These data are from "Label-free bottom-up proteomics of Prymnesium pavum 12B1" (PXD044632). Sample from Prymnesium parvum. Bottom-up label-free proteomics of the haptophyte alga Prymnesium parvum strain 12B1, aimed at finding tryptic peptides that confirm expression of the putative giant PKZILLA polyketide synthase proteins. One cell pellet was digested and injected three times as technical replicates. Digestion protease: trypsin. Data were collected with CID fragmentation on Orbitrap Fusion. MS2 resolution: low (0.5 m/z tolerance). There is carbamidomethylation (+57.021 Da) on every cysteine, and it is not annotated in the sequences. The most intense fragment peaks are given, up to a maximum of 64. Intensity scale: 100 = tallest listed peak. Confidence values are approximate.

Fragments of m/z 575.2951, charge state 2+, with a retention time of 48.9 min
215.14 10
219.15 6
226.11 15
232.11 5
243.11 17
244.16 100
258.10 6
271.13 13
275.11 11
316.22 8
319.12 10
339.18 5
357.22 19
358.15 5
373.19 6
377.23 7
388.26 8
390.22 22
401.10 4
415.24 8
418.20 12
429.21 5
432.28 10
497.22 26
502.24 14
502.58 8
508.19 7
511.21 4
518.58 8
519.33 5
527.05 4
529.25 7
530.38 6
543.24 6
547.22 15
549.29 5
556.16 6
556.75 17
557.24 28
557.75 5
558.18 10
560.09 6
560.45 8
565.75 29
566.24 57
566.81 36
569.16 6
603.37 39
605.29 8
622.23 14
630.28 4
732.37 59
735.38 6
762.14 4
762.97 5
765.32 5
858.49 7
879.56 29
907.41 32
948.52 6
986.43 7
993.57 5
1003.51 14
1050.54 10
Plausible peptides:
- VGNFETNLQK 0.99
Modified residues: none; Formula: C50H80N14O17; Error: -6.0 ppm; Matched intensity: 43%; From protein: Protein kinase domain-containing protein (AB1Y20_020894, A0AB34JYU0); Precursor neutral mass: 1148.576 Da
Peak identities:
ion	m/z
a3	243.11
y2-NH3	258.10
b3	271.13
y2	275.11
y3	388.26
a4	390.22
b4-NH3	401.10
b4	418.20
y8^2	497.22
y4	502.24
b5-H2O	529.25
b5	547.22
prec-H2O^2	566.24
y5	603.37
b6-H2O	630.28
y6	732.37
b8-NH3	858.49
y7	879.56
b9-NH3	986.43
y8	993.57
b9	1003.51
y9	1050.54